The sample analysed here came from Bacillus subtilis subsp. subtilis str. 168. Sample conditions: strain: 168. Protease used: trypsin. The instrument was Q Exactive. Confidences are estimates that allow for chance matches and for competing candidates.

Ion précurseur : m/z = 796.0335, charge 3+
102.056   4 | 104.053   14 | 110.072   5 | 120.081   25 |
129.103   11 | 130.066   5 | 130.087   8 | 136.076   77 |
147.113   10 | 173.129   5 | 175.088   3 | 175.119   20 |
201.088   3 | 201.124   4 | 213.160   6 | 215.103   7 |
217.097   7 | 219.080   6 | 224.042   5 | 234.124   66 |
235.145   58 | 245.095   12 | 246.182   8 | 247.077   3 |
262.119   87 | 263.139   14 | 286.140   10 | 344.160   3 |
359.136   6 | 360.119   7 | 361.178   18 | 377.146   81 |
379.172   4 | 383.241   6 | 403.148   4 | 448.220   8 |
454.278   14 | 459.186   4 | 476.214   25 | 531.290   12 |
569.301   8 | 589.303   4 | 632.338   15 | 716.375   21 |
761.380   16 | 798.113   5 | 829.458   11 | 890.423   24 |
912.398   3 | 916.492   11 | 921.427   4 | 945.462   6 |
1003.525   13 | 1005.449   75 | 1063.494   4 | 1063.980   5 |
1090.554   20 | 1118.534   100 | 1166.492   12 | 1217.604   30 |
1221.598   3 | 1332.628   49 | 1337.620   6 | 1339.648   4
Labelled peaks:
m/z 102.056: immonium E
m/z 104.053: immonium M
m/z 110.072: immonium H
m/z 120.081: immonium F
m/z 129.103: y1-H2O+
m/z 130.087: y1-NH3+
m/z 136.076: immonium Y
m/z 147.113: y1+
m/z 235.145: a2+
m/z 246.182: y2+
m/z 263.139: b2+
m/z 383.241: y3+
m/z 403.148: internal-SAED
m/z 454.278: y4+
m/z 569.301: y5+
m/z 716.375: y6+
m/z 829.458: y7+
m/z 916.492: y8+
m/z 921.427: b9+
m/z 1003.525: y9+
m/z 1090.554: y10+
m/z 1221.598: y11+
Candidate sequences:
- YVNGLESSAEDMSSSLFDAHVK (confident)
Calculated mass: 2385.0795 Da; Precursor mass error: -0.3 ppm; Bond coverage: 13 of 21; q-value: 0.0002; Taxon: Bacillus subtilis; Neutral mass: 2385.079 Da